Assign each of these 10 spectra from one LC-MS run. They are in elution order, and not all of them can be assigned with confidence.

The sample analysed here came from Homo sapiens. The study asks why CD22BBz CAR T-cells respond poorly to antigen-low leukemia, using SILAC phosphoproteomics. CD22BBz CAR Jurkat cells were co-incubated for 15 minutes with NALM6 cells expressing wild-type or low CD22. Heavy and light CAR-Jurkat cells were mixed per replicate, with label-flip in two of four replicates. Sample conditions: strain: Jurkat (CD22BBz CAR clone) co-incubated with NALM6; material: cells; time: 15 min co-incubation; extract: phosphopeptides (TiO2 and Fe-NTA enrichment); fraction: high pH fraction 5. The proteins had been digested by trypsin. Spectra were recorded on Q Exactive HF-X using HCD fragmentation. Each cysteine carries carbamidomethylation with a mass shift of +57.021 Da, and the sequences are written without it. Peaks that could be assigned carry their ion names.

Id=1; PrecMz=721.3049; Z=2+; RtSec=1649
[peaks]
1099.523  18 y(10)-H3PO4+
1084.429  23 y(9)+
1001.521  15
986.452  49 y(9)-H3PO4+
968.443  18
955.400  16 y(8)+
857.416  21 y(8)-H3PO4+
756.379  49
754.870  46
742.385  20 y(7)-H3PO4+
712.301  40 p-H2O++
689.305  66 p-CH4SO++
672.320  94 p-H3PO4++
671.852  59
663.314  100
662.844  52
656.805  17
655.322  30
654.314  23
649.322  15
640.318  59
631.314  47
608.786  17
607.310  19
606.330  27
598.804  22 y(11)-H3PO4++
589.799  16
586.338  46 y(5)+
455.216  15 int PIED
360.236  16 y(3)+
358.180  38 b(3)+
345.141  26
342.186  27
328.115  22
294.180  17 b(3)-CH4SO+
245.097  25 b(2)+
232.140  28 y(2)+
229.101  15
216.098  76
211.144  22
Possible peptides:
  M(ox)PIEDSS(ph)PEKGR, 0.80
  M(ox)PIEDS(ph)SPEKGR, 0.15
Positional isomers that this scan does not fully resolve.
Protein's organism: Homo sapiens

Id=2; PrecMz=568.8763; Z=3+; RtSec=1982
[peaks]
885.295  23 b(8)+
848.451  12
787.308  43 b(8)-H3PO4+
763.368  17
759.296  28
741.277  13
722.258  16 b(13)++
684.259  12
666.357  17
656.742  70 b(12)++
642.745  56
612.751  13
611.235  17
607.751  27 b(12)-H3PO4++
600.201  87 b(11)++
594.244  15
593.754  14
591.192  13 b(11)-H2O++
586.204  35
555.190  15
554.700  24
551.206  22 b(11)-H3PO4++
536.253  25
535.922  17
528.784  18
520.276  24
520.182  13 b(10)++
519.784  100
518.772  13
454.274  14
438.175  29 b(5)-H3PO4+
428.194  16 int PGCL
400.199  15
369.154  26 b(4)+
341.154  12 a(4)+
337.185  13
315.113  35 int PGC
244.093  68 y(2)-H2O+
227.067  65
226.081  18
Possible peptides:
  GSSHS(ph)PDHPGCLMEN, 0.90
Formula: C64H98N21O28PS2; Matched intensity: 45%; Bonds covered: 6 of 14; Protein's organism: Homo sapiens

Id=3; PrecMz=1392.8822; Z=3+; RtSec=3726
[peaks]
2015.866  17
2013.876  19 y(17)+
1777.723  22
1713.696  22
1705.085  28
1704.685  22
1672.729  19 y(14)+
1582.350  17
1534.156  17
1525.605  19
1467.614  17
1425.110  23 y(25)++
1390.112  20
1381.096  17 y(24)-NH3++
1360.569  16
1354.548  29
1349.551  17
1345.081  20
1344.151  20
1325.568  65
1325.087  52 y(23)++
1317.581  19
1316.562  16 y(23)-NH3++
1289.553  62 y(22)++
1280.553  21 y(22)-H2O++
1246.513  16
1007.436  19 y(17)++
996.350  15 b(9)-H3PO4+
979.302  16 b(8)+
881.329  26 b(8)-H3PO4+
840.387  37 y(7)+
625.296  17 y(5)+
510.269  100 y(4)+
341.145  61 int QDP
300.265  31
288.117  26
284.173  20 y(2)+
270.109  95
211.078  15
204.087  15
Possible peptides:
  (pyro)-QAS(ph)EQENEDSM(ox)AEAPESNHPEDQETMETISQDPEHK, 0.55
  (pyro)-QASEQENEDS(ph)M(ox)AEAPESNHPEDQETMETISQDPEHK, 0.35
Positional isomers that this scan does not fully resolve.
Protein's organism: Homo sapiens

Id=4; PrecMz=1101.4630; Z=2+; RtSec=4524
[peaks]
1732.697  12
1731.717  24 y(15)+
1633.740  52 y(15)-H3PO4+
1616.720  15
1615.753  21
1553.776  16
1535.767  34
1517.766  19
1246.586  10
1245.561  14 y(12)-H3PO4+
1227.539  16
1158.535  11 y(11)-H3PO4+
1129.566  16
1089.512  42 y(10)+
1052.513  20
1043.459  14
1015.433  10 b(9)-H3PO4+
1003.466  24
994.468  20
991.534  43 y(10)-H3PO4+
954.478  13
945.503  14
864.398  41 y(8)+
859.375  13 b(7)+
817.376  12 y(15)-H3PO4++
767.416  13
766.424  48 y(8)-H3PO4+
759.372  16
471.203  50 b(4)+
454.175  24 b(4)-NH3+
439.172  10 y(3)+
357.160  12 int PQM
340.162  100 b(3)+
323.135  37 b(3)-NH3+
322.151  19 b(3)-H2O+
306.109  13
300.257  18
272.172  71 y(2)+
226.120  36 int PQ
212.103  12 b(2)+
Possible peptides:
  NPQMPQYSS(ph)PQPGSALS(ph)PR, 0.95
  NPQMPQYS(ph)SPQPGSALS(ph)PR, 0.05
Positional isomers that this scan does not fully resolve.
Formula: C87H138N26O35P2S; Matched intensity: 68%; Bonds covered: 8 of 18; Protein's organism: Homo sapiens

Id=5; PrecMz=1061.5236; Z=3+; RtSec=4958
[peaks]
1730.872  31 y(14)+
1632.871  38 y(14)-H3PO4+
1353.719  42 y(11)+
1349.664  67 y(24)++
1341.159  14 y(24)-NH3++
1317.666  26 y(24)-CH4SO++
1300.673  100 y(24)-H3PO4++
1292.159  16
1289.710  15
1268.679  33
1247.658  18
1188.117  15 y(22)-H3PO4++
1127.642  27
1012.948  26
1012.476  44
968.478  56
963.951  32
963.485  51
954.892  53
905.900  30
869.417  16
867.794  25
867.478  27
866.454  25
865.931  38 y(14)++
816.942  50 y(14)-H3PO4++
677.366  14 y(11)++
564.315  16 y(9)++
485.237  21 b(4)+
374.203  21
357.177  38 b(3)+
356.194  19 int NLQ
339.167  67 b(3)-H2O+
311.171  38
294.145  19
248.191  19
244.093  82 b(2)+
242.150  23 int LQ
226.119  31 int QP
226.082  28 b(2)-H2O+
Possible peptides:
  ENLQPQSSGVQGQVPIS(ph)PEPLQRPEM(ox)LK, 0.90
Formula: C133H221N38O48PS; Matched intensity: 56%; Bonds covered: 6 of 27; Protein's organism: Homo sapiens

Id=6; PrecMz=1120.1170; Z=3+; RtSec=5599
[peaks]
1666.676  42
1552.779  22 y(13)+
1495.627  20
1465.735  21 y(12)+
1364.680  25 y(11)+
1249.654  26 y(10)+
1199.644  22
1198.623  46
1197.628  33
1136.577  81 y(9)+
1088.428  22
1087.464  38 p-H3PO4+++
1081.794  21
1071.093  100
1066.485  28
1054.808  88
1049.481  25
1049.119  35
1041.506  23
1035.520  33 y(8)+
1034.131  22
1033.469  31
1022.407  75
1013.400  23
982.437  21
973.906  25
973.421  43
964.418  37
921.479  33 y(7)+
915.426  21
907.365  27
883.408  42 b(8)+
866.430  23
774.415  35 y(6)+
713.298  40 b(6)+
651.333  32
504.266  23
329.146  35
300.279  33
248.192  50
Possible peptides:
  M(ox)ADHLEGLS(ph)S(ph)DDEETSTDITNFNLEKDR, 0.40
  M(ox)ADHLEGLSS(ph)DDEET(ph)STDITNFNLEKDR, 0.15
  M(ox)ADHLEGLS(ph)SDDEET(ph)STDITNFNLEKDR, 0.15
  M(ox)ADHLEGLSS(ph)DDEETS(ph)TDITNFNLEKDR, 0.10
  none of these, 0.20
Positional isomers that this scan does not fully resolve.

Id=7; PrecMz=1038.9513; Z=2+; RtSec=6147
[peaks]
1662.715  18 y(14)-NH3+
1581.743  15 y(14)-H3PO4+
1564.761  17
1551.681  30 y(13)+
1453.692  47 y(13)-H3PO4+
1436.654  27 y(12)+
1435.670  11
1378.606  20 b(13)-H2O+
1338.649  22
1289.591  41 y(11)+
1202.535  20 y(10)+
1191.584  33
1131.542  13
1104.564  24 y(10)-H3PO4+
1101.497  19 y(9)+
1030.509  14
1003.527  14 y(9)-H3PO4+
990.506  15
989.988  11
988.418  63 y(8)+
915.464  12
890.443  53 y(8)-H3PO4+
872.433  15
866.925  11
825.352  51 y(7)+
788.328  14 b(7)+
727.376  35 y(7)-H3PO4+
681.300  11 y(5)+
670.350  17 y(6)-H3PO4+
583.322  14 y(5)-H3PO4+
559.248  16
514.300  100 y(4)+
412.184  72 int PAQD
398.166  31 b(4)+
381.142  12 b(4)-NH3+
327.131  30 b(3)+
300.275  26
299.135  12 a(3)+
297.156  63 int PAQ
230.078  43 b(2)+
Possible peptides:
  DNPAQDFSTLYGSS(ph)PLER, 0.99
Formula: C86H130N23O35P; Matched intensity: 81%; Bonds covered: 12 of 17; Protein's organism: Homo sapiens

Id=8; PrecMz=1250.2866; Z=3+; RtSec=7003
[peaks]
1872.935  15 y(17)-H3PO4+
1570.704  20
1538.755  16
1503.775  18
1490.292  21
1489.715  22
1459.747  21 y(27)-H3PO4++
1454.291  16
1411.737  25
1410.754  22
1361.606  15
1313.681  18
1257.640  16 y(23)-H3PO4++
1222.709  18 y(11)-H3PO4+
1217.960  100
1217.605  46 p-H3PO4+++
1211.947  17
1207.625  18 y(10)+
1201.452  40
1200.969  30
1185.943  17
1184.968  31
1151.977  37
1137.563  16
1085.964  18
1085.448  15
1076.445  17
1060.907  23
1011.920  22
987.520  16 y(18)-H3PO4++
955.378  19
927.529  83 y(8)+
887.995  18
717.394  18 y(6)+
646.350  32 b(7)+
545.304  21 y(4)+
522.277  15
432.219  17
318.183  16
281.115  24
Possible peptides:
  SSSSLLASPGHISVKEPTPSIAS(ph)DIS(ph)LPIATQELR, 0.15
  S(ph)SSSLLASPGHISVKEPTPSIASDIS(ph)LPIATQELR, 0.10
  SSSSLLASPGHISVKEPTPS(ph)IASDIS(ph)LPIATQELR, 0.10
  SSSSLLASPGHIS(ph)VKEPTPSIASDIS(ph)LPIATQELR, 0.10
  none of these, 0.55
Positional isomers that this scan does not fully resolve.

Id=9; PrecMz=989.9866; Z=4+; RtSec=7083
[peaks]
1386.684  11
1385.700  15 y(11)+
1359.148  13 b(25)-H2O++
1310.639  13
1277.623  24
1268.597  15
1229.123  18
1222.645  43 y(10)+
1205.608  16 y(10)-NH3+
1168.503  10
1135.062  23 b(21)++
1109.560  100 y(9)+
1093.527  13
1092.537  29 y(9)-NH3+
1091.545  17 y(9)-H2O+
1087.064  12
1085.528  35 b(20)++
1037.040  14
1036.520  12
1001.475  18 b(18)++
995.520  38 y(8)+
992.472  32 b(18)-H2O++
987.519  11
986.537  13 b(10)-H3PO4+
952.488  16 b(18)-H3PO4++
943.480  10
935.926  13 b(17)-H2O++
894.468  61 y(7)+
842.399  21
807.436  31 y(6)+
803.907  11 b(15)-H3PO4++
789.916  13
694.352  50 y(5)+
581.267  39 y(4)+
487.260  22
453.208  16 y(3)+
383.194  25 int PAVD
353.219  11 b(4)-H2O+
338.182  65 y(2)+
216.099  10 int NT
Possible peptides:
  GILSLPHQAS(ph)PVSRT(ph)PSLPAVDTSYINTSLIQDYR, 0.25
  GILSLPHQAS(ph)PVS(ph)RTPSLPAVDTSYINTSLIQDYR, 0.20
  GILS(ph)LPHQASPVSRT(ph)PSLPAVDTSYINTSLIQDYR, 0.15
  GILS(ph)LPHQASPVS(ph)RTPSLPAVDTSYINTSLIQDYR, 0.15
  none of these, 0.25
Positional isomers that this scan does not fully resolve.

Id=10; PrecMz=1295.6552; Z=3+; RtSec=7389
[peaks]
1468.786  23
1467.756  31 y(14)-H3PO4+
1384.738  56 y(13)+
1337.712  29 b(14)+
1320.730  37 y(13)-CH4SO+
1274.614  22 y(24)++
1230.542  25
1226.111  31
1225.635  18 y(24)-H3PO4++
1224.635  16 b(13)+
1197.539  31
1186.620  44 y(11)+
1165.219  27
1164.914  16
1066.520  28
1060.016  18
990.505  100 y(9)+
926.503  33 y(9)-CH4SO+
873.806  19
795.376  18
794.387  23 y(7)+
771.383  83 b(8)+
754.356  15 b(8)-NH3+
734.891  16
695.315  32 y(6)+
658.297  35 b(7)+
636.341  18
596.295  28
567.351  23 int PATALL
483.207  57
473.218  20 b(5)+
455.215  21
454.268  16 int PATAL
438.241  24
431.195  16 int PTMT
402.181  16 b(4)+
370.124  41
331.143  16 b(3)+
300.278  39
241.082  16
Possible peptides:
  AMQAAGQIPATALLPTMTPDGLAVT(ph)PTPVPVVGSQM(ox)TR, 0.80
  AMQAAGQIPATALLPTMT(ph)PDGLAVTPTPVPVVGSQM(ox)TR, 0.05
Positional isomers that this scan does not fully resolve.
Protein's organism: Homo sapiens